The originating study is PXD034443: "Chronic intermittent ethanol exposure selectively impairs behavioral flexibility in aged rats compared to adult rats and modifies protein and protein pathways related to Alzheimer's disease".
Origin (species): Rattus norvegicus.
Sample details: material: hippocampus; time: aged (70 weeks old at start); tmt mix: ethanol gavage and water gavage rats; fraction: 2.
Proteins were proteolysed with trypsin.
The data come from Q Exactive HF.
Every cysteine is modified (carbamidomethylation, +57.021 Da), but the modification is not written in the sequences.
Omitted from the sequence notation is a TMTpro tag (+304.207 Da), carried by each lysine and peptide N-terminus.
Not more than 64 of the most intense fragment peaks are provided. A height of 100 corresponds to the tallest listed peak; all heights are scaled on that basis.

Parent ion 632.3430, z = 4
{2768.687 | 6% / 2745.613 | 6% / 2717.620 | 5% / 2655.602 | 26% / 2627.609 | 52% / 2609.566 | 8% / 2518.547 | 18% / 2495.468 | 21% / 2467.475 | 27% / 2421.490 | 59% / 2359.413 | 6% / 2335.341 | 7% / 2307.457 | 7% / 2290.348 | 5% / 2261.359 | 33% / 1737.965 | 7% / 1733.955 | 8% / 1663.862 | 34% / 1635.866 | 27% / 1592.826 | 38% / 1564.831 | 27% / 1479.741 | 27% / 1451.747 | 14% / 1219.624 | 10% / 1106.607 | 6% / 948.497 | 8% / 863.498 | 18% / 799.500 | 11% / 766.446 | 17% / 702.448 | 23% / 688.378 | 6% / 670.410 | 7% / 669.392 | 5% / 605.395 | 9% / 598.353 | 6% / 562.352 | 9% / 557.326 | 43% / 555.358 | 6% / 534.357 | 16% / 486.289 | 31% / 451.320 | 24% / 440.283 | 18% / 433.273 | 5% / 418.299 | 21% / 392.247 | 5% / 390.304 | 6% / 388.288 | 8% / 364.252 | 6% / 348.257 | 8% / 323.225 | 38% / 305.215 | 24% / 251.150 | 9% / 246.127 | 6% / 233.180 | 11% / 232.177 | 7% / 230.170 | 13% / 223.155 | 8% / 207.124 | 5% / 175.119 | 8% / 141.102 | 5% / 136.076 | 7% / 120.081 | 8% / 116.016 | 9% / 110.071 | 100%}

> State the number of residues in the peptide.
Length: 18 residues.

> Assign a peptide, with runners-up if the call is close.
- SIGAAEDDRPYLAPPAM[Oxidation]K | confident, 99%

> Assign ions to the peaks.
mz,ion
136.08,Imm-Y
305.22,cleaved tag
364.25,a(1)
392.25,b(1)
451.32,y(1)
534.36,a(3)
562.35,b(3)
598.35,y(2)
605.40,y(3)-CH4SO
669.39,y(3)
702.45,y(4)-CH4SO
766.45,y(4)
799.50,y(5)-CH4SO
863.50,y(5)
948.50,b(7)
1219.62,b(9)
1451.75,a(11)
1479.74,b(11)
1564.83,a(12)
1592.83,b(12)
1635.87,a(13)
1663.86,b(13)

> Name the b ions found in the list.
b1, b3, b7, b9, b11, b12 and b13.

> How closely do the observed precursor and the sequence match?
m/z (calc) = 632.3434; error = -0.6 ppm.